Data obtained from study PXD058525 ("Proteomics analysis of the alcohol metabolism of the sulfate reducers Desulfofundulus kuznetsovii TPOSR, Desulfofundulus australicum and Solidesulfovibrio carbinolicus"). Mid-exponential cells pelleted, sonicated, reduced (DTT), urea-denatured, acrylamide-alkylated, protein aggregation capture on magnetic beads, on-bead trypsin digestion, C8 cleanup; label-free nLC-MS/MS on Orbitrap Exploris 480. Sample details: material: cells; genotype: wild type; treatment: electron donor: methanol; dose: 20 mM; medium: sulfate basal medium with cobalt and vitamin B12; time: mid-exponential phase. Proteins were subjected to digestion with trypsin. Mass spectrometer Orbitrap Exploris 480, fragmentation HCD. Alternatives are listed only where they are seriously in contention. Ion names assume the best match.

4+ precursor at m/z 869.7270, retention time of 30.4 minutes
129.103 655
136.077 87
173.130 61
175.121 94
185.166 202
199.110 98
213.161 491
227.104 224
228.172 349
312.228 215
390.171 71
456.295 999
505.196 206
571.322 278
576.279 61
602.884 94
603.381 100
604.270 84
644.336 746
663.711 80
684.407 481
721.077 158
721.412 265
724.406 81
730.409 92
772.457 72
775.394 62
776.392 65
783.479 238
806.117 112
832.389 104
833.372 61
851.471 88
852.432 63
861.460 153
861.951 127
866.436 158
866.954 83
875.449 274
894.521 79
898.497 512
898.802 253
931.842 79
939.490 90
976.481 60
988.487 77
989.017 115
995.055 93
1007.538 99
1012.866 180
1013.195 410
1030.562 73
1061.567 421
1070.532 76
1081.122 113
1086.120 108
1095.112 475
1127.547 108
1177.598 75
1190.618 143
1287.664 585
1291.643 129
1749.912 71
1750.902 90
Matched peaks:
mz,ion
175.121,y1
456.295,y4
571.322,y5
684.407,y6
783.479,y7
898.497,y8
1061.567,y9
1190.618,y10
1287.664,y11
644.336,y11 2+
1012.866,y27 3+
213.161,b2
312.228,b3
602.884,b11 2+
772.457,b14 2+
995.055,b18 2+
663.711,b18 3+
1095.112,b20 2+
730.409,b20 3+
1007.538,b27 3+
1127.547,y20-H2O 2+
1086.120,b20-H2O 2+
185.166,a2
199.110,int. PT
227.104,int. PE
228.172,int. VK
390.171,int. PEY
505.196,int. PEYD
604.270,int. PEYDV
136.077,imm. Y
603.381,b11 2+ 13C
1013.195,y27 3+ 13C
Leading candidate: VLVKPPTAELRPNQKDSDSLPEYDVLDPALR
Match probability: 99%
Modified residues: none
Intensity explained: 68%
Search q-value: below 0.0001
Source protein: Glutamine-dependent NAD(+) synthetase (nadE, A0A4P6HKA6)
Observed mass: 3474.879 Da